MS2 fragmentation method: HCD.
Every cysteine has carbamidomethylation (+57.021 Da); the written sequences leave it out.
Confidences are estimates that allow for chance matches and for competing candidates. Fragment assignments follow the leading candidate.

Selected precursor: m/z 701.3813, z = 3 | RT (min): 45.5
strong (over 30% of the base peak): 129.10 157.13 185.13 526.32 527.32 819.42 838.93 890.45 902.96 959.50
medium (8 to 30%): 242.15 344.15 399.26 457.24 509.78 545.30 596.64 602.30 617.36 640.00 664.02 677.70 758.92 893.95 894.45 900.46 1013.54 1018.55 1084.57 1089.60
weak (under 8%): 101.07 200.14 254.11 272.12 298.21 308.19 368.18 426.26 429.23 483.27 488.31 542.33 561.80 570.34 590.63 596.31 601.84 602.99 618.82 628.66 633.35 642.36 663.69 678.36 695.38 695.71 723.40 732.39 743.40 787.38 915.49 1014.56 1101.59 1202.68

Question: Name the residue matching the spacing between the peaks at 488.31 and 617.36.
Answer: The gap is 129.05, which matches glutamate (E), residue mass 129.04.

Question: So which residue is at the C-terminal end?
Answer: Leucine or isoleucine (L/I).

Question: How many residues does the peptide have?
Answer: A total of 19 residues.

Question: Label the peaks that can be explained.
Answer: 101.07 is Q immonium; 157.13 is a2; 185.13 is b2; 200.14 is internal-AK; 242.15 is internal-IQ; 298.21 is b3; 488.31 is y4; 509.78 is y9²⁺; 545.30 is y10²⁺; 601.84 is y11²⁺; 617.36 is y5; 633.35 is b12-H2O²⁺; 640.00 is y17³⁺; 642.36 is b12²⁺; 677.70 is y18³⁺; 695.38 is parent-H2O³⁺; 695.71 is parent-NH3³⁺; 723.40 is y13²⁺; 732.39 is y6; 743.40 is b14²⁺; 758.92 is y14²⁺; 819.42 is y7; 838.93 is y15²⁺; 890.45 is y8; 893.95 is y16-H2O²⁺; 894.45 is y16-NH3²⁺; 900.46 is b8; 902.96 is y16²⁺; 959.50 is y17²⁺; 1013.54 is b9; 1018.55 is y9; 1084.57 is b10; 1089.60 is y10; 1202.68 is y11

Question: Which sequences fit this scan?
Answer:
1. ALIQCAKDIAKASDEVTRL (high, 99%)